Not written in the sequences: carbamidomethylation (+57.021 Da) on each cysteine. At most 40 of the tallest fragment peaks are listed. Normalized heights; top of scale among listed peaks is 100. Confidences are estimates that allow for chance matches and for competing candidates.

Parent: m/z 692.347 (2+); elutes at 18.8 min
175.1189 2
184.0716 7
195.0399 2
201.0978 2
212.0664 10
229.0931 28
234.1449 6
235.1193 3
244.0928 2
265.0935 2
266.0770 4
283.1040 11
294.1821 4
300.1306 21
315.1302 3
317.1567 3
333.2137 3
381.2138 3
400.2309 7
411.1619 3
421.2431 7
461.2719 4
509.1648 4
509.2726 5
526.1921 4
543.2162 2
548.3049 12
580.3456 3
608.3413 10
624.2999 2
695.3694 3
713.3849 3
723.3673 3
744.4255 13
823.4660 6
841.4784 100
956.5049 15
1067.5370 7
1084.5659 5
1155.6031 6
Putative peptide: NNAQDPPVSGAVSK - 99%
Mods: none
Molecular formula: C57H94N18O22
Intensity explained: 83%
Cleavages seen: 9 of 13
Taxon: Toxoplasma gondii
Precursor neutral mass: 1382.679 Da
Order not shown by the fragments: P7-V8, G10-A11, S13-K14
Ion assignments:
234.1449: y2
333.2137: y3
461.2719: y5
548.3049: y6
744.4255: y8
841.4784: y9
421.2431: y9^2
956.5049: y10
1084.5659: y11
1155.6031: y12
229.0931: b2
300.1306: b3
543.2162: b5
823.4660: y9-H2O
1067.5370: y11-NH3
212.0664: b2-NH3
283.1040: b3-NH3
411.1619: b4-NH3
526.1921: b5-NH3
201.0978: a2
244.0928: internal QD
294.1821: internal PPV
315.1302: internal AQD
381.2138: internal PPVS
509.2726: internal PPVSGA

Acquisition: Organism of origin: Toxoplasma gondii ME49. The sample: strain: ME49; extract: in-gel tryptic digest. The enzyme used for digestion was trypsin. The instrument used was Orbitrap Eclipse.